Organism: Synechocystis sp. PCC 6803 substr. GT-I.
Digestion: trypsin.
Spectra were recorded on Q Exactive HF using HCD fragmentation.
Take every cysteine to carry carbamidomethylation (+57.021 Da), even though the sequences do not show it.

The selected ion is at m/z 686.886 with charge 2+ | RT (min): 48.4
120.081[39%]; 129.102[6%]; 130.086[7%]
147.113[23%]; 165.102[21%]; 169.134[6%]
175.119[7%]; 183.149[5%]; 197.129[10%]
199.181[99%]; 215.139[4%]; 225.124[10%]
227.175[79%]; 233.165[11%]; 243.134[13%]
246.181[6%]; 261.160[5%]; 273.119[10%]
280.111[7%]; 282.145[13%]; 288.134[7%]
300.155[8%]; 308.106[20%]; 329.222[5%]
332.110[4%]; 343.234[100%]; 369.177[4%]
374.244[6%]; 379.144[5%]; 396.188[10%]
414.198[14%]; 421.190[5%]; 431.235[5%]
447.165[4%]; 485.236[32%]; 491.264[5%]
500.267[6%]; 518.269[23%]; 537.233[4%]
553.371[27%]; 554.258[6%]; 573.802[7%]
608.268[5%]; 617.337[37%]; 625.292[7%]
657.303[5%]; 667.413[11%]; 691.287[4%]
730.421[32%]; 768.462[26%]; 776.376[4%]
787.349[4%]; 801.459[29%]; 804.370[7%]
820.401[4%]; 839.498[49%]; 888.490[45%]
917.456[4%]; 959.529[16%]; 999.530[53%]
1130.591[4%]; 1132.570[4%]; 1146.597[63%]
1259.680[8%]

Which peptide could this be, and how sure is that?
ILFCATNPIPVK (confidence 99%)

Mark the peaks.
ion	m/z
y1	147.113
y2	246.181
y3	343.234
y5	553.371
y6	667.413
y7	768.462
y8	839.498
y9	999.530
y9(2+)	500.267
y10	1146.597
y10(2+)	573.802
y11	1259.680
b2	227.175
b3	374.244
b7	820.401
b8	917.456
y1-18	129.102
y1-17	130.086
y9-18(2+)	491.264
a2	199.181
internal PV-28	169.134
internal PV	197.129
internal LF-28	233.165
internal LF	261.160
internal FC-28	280.111
internal FC	308.106
internal FCA	379.144
internal LFC	421.190
internal CATN	447.165
F immonium	120.081

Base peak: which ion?
The ion y3 gives the peak at m/z 343.234; it corresponds to the last 3 residues (PVK), charge 1+.

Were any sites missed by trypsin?
No site was missed.